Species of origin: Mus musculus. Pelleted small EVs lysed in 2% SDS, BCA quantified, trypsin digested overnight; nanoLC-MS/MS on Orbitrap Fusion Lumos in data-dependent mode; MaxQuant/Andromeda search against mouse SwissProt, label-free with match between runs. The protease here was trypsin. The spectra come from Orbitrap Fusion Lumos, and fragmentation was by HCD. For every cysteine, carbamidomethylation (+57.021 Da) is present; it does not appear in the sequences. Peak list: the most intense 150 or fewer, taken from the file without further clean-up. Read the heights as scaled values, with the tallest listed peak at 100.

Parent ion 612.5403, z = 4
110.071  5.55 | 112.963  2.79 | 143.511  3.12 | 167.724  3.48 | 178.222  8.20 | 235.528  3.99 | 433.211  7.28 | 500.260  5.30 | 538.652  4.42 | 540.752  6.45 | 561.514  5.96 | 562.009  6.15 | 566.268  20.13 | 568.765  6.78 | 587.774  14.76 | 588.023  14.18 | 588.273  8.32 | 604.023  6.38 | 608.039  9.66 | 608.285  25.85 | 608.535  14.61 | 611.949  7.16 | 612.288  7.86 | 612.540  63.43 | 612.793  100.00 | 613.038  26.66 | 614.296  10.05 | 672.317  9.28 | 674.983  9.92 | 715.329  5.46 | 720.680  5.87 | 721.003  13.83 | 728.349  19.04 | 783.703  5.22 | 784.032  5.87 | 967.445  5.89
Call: VSTHDQELGHLNNHHNGGPGGGGR
ID confidence: high
Calculated monoisotopic mass: 2446.1235 Da
Error: +3.5 ppm
Share of listed intensity explained: 76%
Bonds covered: 9 of 23
Source protein: EMILIN-1 (Emilin1, Q99K41)
Location: 253-276
Precursor neutral mass: 2446.132 Da
Assignments:
  500.260 y6
  614.296 y8
  728.349 y9
  433.211 y10++
  672.317 y14++
  674.983 y20+++
  720.680 y21+++
  540.752 y21++++
  587.774 y23++++
  967.445 b9
  608.039 precursor-H2O++++
  608.285 precursor-NH3++++
  612.540 precursor++++
  110.071 imm. H
  588.023 y23++++ isotope
  588.273 y23++++ 2nd isotope
  608.535 precursor-NH3++++ isotope
  612.793 precursor++++ isotope
  613.038 precursor++++ 2nd isotope